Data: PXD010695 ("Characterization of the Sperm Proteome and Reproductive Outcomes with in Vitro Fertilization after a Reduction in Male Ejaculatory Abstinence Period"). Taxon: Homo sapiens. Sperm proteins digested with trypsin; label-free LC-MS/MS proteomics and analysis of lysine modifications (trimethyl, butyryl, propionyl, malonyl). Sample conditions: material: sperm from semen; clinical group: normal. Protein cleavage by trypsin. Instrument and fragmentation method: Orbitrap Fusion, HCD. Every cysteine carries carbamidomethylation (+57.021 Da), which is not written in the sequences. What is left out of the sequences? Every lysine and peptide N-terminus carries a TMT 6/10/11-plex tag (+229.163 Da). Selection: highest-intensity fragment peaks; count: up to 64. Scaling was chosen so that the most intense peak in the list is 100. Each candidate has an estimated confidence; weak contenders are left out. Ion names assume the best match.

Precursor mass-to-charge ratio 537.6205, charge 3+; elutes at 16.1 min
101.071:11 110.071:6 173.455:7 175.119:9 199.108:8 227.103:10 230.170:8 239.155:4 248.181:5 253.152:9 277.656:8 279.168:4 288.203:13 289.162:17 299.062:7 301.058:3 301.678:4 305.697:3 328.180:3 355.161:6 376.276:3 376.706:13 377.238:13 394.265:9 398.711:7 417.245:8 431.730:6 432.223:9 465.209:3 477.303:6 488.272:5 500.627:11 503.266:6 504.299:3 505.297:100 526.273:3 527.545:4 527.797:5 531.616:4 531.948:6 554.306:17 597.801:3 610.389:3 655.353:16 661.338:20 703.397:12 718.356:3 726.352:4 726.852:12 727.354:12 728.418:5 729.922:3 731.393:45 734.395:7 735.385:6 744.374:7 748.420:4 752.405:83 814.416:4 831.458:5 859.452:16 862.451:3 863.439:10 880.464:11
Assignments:
ion	m/z
y1	175.119
y2	288.203
y3	417.245
y4	554.306
y4²⁺	277.656
y5	655.353
y5²⁺	328.180
y6	752.405
y6²⁺	376.706
y7	880.464
b1	377.238
b2	505.297
b4	731.393
b5	859.452
y6-H2O	734.395
y6-NH3	735.385
y7-H2O	862.451
y7-NH3	863.439
y7-H2O²⁺	431.730
y7-NH3²⁺	432.223
b2-NH3	488.272
a2	477.303
a4	703.397
a5	831.458
precursor-H2O³⁺	531.616
precursor-NH3³⁺	531.948
internal PT	199.108
internal PE	227.103
internal QPE	355.161
internal PTHE	465.209
imm(Q)	101.071
imm(H)	110.071
tag ion	230.170
Best match: FQPEQPTHEIR
Probability: 0.99
PTMs: only the fixed ones
Molecular formula: C69[13C]4H112N19[15N]O21
Error: -1.2 ppm
Share of listed intensity explained: 71%
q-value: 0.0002
Protein match: Testis-specific serine/threonine-protein kinase 4 (TSSK4, Q6SA08)
Residues: 296-306
Protein's organism: Homo sapiens